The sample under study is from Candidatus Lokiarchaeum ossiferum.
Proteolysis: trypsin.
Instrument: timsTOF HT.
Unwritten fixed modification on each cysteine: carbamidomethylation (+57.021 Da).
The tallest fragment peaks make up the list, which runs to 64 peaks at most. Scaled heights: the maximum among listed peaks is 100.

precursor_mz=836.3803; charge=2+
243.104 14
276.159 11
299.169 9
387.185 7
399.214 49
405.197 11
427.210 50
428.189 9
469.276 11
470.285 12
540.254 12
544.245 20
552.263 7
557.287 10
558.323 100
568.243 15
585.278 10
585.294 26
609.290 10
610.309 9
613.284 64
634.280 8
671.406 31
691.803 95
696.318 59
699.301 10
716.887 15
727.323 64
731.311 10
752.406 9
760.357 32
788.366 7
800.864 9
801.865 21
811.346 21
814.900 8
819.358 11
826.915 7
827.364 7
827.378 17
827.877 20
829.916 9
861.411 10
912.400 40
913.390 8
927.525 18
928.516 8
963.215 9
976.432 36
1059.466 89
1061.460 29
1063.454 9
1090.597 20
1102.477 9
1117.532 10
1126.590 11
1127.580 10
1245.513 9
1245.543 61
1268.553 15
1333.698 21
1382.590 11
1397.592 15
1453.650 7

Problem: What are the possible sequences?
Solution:
1. AFAHWFTDSGFEEK, secure, 99%

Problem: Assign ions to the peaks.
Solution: [(276.16, "y2"), (387.19, "y3-H2O"), (399.21, "a4"), (405.20, "y3"), (427.21, "b4"), (552.26, "y4"), (585.29, "a5"), (609.29, "y5"), (613.28, "b5"), (634.28, "b11(2+)"), (691.80, "y11(2+)"), (696.32, "y6"), (727.32, "y12(2+)"), (760.36, "b6"), (800.86, "y13(2+)"), (811.35, "y7"), (827.36, "p-H2O(2+)"), (827.88, "p-NH3(2+)"), (861.41, "b7"), (912.40, "y8"), (976.43, "b8"), (1059.47, "y9"), (1063.45, "b9"), (1102.48, "b10-H2O"), (1245.54, "y10"), (1382.59, "y11"), (1453.65, "y12")]